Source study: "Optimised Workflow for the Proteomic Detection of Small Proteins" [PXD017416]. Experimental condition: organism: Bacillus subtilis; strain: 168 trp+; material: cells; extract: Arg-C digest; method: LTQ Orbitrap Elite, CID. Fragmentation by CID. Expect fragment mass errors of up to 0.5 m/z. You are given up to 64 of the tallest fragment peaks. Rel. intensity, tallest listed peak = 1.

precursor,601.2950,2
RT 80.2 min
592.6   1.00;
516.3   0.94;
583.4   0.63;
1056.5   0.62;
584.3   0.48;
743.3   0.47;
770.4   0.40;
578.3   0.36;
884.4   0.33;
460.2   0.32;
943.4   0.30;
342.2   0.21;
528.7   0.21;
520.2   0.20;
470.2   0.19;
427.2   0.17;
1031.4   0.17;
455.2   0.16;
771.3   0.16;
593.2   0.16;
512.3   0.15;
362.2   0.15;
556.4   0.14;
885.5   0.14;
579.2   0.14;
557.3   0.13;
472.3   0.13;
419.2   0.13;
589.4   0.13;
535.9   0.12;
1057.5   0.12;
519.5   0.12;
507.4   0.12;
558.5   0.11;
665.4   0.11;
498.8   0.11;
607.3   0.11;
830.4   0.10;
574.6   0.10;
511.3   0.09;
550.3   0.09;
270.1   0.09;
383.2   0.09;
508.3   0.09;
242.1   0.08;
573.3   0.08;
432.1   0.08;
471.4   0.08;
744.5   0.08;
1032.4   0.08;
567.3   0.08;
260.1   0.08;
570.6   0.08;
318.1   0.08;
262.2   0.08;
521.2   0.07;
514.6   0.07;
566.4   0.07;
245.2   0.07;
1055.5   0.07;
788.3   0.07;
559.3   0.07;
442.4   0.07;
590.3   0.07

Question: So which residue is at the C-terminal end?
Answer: K, lysine.

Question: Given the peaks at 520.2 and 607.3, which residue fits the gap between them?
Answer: The distance between the peaks is 87.1, which fits the residue mass of serine (S), 87.0.

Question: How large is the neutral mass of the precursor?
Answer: With 1.00728 as the proton mass, (m/z − 1.00728) × 2 = 1200.575 Da.

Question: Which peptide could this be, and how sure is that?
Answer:
#1 GLFNYSTGSQK [99%]

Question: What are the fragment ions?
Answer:
  318.1 b3
  362.2 y3
  419.2 y4
  432.1 b4
  516.3 y9 2+
  520.2 y5
  521.2 y5 isotope
  567.3 a5
  578.3 b5-NH3
  579.2 b5-NH3 isotope
  592.6 p-H2O 2+
  607.3 y6
  770.4 y7
  771.3 y7 isotope
  884.4 y8
  885.5 y8 isotope
  1031.4 y9
  1032.4 y9 isotope
  1055.5 b10

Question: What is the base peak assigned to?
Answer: Identity of m/z 592.6: p-H2O 2+ - the whole peptide after loss of water.